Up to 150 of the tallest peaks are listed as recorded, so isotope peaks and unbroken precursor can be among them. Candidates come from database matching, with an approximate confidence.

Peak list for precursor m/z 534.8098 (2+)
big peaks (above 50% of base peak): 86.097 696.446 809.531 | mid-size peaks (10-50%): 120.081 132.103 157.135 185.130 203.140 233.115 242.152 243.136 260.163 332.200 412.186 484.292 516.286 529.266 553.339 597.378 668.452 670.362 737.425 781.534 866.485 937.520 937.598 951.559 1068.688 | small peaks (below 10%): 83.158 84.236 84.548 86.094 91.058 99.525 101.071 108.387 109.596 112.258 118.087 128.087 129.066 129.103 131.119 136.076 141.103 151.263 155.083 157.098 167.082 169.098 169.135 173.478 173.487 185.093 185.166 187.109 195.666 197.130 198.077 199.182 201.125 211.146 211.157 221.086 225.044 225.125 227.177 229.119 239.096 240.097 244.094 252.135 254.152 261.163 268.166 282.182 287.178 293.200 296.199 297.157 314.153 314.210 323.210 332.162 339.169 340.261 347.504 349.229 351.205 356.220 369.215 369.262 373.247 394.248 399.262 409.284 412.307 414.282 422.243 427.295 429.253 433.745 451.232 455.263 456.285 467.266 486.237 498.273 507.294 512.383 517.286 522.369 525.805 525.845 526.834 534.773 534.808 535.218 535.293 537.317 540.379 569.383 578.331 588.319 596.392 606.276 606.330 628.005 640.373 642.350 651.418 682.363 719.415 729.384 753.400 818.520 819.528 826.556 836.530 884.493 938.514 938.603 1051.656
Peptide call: ALFPSPGPVAL
Estimated confidence: 99%
Lower-ranked matches: none
Modified residues: none | Theoretical neutral mass: 1067.6015 Da | Error: +3.3 ppm | Protein match: Phospholipid scramblase 3 (PLSCR3, Q9NRY6) | Location: 50-60 | Order not fixed by the main ion series: A1-L2, P8-V9
Peak annotations:
86.097,immonium L/I
866.485,b9
553.339,y6
737.425,y8
937.520,b10
132.103,y1
120.081,immonium F
203.140,y2
157.135,a2
185.130,b2
332.200,b3
670.362,b7
516.286,b5
422.243,PGPVA internal
535.293,PSPGPV internal
351.205,PGPV internal
640.373,y7
429.253,b4
339.169,PSPG internal
332.162,FPS internal
884.493,y9
399.262,y4
498.273,b5-H2O
252.135,PGP internal
719.415,y8-H2O
456.285,y5
254.152,GPV internal
534.808,precursor^2
268.166,PVA internal
525.805,precursor-H2O^2
314.153,FPS-H2O internal
517.286,b5 isotope
Probable co-eluting peptide: LLLSLPAGADV/2 at m/z 534.82, with y1 118.087, b2 227.177, y2 233.115, b3 340.261, b4 427.295, y6 529.266, b5 540.379, y7 642.350, y8 729.384, b9 836.530, b10 951.559

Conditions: The sample was prepared from Homo sapiens. Recorded for this sample: run type: fraction series; strain: SK-N-MC expressing HLA-A*02:01; material: cells; health: Ewing sarcoma; treatment: untreated; extract: HLA class I peptides (bb7.2 immunoprecipitation); fraction: 1. Take into account that no protease digestion was applied to these peptides. The instrument was Orbitrap Fusion.